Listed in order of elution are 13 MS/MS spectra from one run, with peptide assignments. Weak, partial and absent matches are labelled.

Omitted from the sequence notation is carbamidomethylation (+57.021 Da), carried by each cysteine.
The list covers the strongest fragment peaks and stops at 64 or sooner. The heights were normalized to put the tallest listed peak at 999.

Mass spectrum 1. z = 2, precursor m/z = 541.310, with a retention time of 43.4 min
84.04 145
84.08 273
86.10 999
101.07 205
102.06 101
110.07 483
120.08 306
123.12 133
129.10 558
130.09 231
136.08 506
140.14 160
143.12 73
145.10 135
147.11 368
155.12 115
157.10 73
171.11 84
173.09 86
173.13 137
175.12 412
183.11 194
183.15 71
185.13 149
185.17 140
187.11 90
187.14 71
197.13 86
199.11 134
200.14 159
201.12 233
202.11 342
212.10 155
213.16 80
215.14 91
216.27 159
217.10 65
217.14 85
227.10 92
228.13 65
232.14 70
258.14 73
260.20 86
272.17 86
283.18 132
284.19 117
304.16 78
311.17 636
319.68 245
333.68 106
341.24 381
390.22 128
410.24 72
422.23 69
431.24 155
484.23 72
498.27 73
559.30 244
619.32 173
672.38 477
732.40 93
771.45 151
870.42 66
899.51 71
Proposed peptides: {"[+26.0157]-VGQVIQAQGR": 0.85}
Residues the ladder does not order: V1-G2, A7-Q8
Fragment ions: 175.12 (y1), 232.14 (y2), 431.24 (y4), 559.30 (y5), 672.38 (y6), 771.45 (y7), 899.51 (y8), 183.11 (b2), 311.17 (b3), 410.24 (b4), 155.12 (a2), 283.18 (a3), 84.04 (imm Q-NH3), 86.10 (imm L/I), 101.07 (imm Q)

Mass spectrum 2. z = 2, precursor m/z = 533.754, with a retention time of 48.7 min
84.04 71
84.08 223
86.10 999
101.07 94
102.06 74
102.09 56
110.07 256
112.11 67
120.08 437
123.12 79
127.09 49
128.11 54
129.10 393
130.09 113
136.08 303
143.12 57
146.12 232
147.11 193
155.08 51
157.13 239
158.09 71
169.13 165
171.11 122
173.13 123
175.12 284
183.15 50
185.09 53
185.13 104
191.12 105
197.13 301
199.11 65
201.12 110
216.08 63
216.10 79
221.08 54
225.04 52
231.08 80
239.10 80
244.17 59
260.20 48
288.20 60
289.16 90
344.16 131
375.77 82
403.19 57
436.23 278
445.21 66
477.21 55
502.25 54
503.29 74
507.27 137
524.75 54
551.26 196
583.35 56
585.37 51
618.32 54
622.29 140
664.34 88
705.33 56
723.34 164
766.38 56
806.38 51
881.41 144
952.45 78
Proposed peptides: {"[+26.0157]-LGM[+15.9949]TDAFGGR": 0.85}
Residues the ladder does not order: L1-G2
Fragment ions: 175.12 (y1), 289.16 (y3), 436.23 (y4), 507.27 (y5), 622.29 (y6), 723.34 (y7), 197.13 (b2), 344.16 (b3), 445.21 (b4), 158.09 (y1-NH3), 705.33 (y7-H2O), 806.38 (y8-CH4SO), 112.11 (a1), 169.13 (a2), 524.75 (p-H2O 2+), 86.10 (imm L/I), 120.08 (imm F)

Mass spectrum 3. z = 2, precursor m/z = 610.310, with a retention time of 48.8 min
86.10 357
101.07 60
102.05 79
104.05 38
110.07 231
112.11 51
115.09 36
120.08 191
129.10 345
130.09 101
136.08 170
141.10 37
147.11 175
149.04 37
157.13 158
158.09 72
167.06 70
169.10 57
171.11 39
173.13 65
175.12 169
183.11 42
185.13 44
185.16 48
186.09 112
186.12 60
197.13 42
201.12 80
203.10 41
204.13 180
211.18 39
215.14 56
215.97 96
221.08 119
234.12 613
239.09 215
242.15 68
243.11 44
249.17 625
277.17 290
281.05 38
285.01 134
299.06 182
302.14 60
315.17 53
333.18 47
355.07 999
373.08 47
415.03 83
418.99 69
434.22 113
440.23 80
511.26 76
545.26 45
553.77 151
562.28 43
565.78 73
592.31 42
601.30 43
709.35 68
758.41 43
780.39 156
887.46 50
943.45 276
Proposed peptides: {"[+26.0157]-LHYAFQTEGK": 0.85}
Residues the ladder does not order: L1-H2
Fragment ions: 147.11 (y1), 204.13 (y2), 333.18 (y3), 434.22 (y4), 562.28 (y5), 709.35 (y6), 780.39 (y7), 943.45 (y8), 277.17 (b2), 440.23 (b3), 511.26 (b4), 129.10 (y1-H2O), 130.09 (y1-NH3), 186.12 (y2-H2O), 315.17 (y3-H2O), 112.11 (a1), 249.17 (a2), 601.30 (p-H2O 2+), 86.10 (imm L/I), 101.07 (imm Q), 102.05 (imm E), 110.07 (imm H), 120.08 (imm F), 136.08 (imm Y)

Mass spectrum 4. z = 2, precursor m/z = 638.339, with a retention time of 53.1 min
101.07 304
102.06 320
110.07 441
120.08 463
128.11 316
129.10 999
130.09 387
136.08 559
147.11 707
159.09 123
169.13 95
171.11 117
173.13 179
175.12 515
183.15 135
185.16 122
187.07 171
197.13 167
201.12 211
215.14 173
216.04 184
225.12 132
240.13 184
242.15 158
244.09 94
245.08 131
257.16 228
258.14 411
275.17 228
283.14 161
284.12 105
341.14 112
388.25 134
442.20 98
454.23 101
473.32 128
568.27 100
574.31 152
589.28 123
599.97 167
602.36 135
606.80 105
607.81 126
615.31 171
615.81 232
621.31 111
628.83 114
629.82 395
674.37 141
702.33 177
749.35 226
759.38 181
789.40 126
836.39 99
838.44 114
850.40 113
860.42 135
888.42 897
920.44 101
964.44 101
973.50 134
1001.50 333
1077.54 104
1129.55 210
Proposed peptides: {"[+42.0106]-RNEFLGELQK": 0.65}
Fragment ions: 147.11 (y1), 275.17 (y2), 388.25 (y3), 574.31 (y5), 442.20 (b3), 589.28 (b4), 759.38 (b6), 888.42 (b7), 1001.50 (b8), 1129.55 (b9), 129.10 (y1-H2O), 130.09 (y1-NH3), 257.16 (y2-H2O), 258.14 (y2-NH3), 860.42 (a7), 973.50 (a8), 629.82 (p-NH3 2+), 101.07 (imm Q), 102.06 (imm E), 120.08 (imm F)

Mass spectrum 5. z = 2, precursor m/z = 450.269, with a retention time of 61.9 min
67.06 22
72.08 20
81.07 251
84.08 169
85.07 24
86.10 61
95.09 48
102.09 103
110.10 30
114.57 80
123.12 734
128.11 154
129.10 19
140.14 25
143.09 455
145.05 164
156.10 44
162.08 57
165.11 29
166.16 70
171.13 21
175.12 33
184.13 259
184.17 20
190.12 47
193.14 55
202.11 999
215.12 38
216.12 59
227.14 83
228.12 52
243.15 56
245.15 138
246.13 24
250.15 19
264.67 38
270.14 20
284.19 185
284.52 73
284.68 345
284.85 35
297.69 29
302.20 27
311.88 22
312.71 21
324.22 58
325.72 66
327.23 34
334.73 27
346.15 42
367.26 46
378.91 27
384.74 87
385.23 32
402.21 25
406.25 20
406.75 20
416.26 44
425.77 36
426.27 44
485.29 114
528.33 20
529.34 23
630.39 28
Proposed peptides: {"[+42.0106]-LNTLLQR": 0.40}
Fragment ions: 175.12 (y1), 416.26 (y3), 529.34 (y4), 630.39 (y5), 156.10 (b1), 270.14 (b2), 128.11 (a1), 86.10 (imm L/I)

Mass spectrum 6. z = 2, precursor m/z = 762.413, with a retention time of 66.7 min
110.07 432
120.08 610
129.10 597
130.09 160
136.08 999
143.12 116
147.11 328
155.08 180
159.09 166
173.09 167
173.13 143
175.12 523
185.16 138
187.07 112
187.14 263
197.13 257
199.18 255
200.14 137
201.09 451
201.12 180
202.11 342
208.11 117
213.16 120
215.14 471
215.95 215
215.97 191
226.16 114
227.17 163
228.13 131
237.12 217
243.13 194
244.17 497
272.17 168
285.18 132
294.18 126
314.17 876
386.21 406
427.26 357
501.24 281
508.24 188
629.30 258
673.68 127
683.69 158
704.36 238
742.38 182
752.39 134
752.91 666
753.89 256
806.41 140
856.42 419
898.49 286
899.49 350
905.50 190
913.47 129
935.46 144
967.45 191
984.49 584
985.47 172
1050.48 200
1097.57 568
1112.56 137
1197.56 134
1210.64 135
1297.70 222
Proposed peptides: {"AELLLQNLQN[+0.9840]GGPR": 0.99}
Residues the ladder does not order: A1-E2
Fragment ions: 175.12 (y1), 272.17 (y2), 386.21 (y4), 501.24 (y5), 629.30 (y6), 742.38 (y7), 856.42 (y8), 984.49 (y9), 1097.57 (y10), 1210.64 (y11), 201.09 (b2), 314.17 (b3), 427.26 (b4), 967.45 (y9-NH3), 173.09 (a2), 753.89 (p-NH3 2+)

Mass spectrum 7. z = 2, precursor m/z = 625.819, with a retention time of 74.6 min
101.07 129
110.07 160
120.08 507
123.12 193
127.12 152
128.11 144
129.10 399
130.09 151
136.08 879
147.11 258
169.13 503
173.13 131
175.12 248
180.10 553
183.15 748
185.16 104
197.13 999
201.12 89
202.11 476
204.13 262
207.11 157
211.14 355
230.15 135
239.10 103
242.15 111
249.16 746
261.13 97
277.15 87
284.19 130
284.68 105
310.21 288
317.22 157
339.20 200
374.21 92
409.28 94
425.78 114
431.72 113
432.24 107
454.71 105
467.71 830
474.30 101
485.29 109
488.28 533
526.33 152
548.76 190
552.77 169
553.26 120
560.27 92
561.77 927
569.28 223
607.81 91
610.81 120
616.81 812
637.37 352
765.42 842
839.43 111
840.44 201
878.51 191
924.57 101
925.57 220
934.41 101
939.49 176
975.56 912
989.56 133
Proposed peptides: unknown

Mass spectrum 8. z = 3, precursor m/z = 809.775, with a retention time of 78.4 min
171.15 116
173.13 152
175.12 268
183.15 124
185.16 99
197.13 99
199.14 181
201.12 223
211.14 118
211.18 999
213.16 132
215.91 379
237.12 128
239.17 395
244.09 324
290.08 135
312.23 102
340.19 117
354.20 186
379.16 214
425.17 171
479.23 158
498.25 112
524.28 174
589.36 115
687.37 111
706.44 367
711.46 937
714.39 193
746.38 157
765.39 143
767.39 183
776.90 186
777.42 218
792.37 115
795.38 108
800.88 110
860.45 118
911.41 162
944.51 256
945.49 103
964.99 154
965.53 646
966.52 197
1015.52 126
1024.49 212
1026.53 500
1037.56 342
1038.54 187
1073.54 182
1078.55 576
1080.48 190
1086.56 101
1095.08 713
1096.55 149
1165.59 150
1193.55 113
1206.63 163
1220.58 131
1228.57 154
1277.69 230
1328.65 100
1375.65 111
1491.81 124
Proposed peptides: {"[+26.0157]-VLDGSPIEVTLAKPVDKDSYVR": 0.70}
Fragment ions: 175.12 (y1), 524.28 (y4), 767.39 (y6), 1078.55 (y9), 1206.63 (y10), 1277.69 (y11), 1491.81 (y13), 860.45 (y15 2+), 965.53 (y17 2+), 1095.08 (y20 2+), 239.17 (b2), 354.20 (b3), 498.25 (b5), 1037.56 (b10), 687.37 (y12-NH3 2+), 1086.56 (y20-NH3 2+), 211.18 (a2), 340.19 (internal-PIE)

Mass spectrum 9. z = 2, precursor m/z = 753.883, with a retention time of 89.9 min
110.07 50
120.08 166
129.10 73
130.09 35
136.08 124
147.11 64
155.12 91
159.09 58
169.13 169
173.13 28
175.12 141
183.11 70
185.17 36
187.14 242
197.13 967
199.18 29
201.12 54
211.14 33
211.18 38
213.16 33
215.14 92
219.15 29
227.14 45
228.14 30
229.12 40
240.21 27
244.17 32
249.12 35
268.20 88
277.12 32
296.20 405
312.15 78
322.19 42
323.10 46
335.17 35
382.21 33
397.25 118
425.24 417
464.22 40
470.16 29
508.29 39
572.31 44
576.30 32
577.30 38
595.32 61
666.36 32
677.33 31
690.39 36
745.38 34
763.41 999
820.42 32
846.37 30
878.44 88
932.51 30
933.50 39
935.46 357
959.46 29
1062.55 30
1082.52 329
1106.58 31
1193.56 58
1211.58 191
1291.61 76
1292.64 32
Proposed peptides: {"[+26.0157]-LGVEFGDPASSVFR": 0.90}
Residues the ladder does not order: L1-G2, S11-V12
Fragment ions: 175.12 (y1), 322.19 (y2), 508.29 (y4), 595.32 (y5), 666.36 (y6), 763.41 (y7), 382.21 (y7 2+), 878.44 (y8), 935.46 (y9), 1082.52 (y10), 1211.58 (y11), 197.13 (b2), 296.20 (b3), 425.24 (b4), 572.31 (b5), 577.30 (y5-H2O), 1193.56 (y11-H2O), 169.13 (a2), 268.20 (a3), 397.25 (a4), 201.12 (internal-VE-CO), 229.12 (internal-VE), 249.12 (internal-EF-CO), 277.12 (internal-EF), 120.08 (imm F)

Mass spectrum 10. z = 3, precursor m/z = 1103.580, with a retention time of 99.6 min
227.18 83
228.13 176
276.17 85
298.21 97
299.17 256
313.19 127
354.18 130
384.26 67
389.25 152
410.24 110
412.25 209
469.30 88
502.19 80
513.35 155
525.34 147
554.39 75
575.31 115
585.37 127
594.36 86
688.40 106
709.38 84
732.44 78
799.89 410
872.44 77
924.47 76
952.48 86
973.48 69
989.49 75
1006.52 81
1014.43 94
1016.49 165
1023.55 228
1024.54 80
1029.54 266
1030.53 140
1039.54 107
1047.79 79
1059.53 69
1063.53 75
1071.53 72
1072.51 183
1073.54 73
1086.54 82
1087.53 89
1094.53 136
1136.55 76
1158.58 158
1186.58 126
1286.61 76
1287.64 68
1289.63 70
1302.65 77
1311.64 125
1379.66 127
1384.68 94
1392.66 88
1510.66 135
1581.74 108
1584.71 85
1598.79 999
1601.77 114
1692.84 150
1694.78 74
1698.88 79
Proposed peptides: {"VQALIYPALQALDTNVPSQQEGSH[+15.9949]FPVLTR": 0.40}
Fragment ions: 276.17 (y2), 389.25 (y3), 585.37 (y5), 732.44 (y6), 1029.54 (y9), 1158.58 (y10), 1598.79 (y14), 799.89 (y14 2+), 228.13 (b2), 299.17 (b3), 412.25 (b4), 525.34 (b5), 688.40 (b6), 1581.74 (y14-NH3), 1302.65 (y24-NH3 2+), 384.26 (a4), 227.18 (internal-LI), 298.21 (internal-ALI), 313.19 (internal-QAL), 410.24 (internal-PALQ), 594.36 (internal-PALQAL)

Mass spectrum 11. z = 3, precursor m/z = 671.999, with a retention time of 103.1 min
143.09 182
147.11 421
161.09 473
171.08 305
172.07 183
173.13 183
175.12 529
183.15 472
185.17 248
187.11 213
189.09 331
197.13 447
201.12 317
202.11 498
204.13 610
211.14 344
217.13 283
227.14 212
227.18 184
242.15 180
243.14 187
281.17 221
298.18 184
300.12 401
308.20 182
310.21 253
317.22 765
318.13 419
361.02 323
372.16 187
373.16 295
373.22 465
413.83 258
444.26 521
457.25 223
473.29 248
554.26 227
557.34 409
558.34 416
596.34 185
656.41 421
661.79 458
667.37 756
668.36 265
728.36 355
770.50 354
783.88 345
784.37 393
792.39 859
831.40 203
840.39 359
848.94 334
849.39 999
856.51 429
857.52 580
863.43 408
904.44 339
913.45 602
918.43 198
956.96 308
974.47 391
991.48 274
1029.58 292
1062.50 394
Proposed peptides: {"TSEIQGANQLLELFDLGK with a calcium ion in place of two protons (+37.947 Da); the site is not settled": 0.40}
Fragment ions: 147.11 (y1), 204.13 (y2), 317.22 (y3), 728.36 (y13 2+), 792.39 (y14 2+), 848.94 (y15 2+), 913.45 (y16 2+), 956.96 (y17 2+), 189.09 (b2), 318.13 (b3), 187.11 (y2-NH3), 783.88 (y14-NH3 2+), 904.44 (y16-H2O 2+), 171.08 (b2-H2O), 300.12 (b3-H2O), 161.09 (a2)

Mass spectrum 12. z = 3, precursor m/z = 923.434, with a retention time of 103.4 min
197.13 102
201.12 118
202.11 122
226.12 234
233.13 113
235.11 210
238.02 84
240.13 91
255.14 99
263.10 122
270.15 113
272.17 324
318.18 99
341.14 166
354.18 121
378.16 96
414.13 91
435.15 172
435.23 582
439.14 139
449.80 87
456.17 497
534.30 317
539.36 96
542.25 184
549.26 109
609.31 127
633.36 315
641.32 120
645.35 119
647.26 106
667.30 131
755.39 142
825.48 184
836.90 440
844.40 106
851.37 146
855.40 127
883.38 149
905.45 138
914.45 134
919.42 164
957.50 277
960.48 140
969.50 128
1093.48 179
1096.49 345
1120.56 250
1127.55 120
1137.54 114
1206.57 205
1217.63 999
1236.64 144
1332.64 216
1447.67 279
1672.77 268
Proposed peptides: {"DFGDLSFTNVPQDDPYN[-17.0265]NLVVYPR": 0.35, "DFGDLSFTNVPQDDPYNN[-17.0265]LVVYPR": 0.35}
Fragment ions, taking the likeliest candidate: 272.17 (y2), 435.23 (y3), 534.30 (y4), 633.36 (y5), 957.50 (y8), 1120.56 (y9), 1217.63 (y10), 609.31 (y10 2+), 1332.64 (y11), 1447.67 (y12), 1672.77 (y14), 836.90 (y14 2+), 263.10 (b2), 435.15 (b4), 883.38 (b8), 1096.49 (b10), 255.14 (y2-NH3), 235.11 (a2), 197.13 (internal-VP), 201.12 (internal-LS), 226.12 (internal-PQ), 341.14 (internal-PQD)

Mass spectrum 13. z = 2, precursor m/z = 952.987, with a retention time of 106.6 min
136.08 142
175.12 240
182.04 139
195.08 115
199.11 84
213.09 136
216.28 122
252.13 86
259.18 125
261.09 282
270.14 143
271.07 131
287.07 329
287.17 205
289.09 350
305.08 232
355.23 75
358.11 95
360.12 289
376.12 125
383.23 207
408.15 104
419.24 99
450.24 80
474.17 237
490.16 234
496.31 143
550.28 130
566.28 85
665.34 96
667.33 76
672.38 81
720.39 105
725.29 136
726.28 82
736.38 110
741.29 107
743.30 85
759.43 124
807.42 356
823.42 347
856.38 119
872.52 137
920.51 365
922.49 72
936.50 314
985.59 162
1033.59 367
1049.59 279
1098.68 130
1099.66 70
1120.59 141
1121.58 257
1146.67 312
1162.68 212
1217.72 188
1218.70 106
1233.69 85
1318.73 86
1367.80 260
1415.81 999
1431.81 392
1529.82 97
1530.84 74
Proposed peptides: {"[+42.0106]-DM[+15.9949]ANPTALLLSAVMMLR": 0.70, "[+42.0106]-DMANPTALLLSAVM[+15.9949]MLR": 0.15}
Fragment ions, taking the likeliest candidate: 175.12 (y1), 419.24 (y3), 550.28 (y4), 720.39 (y6), 807.42 (y7), 920.51 (y8), 1033.59 (y9), 1146.67 (y10), 1217.72 (y11), 1415.81 (y13), 305.08 (b2), 376.12 (b3), 490.16 (b4), 287.07 (b2-H2O), 358.11 (b3-H2O), 741.29 (b7-H2O), 1121.58 (b11-CH4SO), 252.13 (internal-PTA-H2O), 270.14 (internal-PTA), 383.23 (internal-PTAL), 496.31 (internal-PTALL)

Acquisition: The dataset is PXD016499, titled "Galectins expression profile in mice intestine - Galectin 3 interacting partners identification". The sample derives from Mus musculus. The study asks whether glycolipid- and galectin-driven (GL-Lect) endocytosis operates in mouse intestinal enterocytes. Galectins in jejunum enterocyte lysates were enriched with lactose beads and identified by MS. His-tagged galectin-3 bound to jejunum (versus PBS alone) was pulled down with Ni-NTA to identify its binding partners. Digestion of the proteins employed trypsin. The fragments were produced by HCD.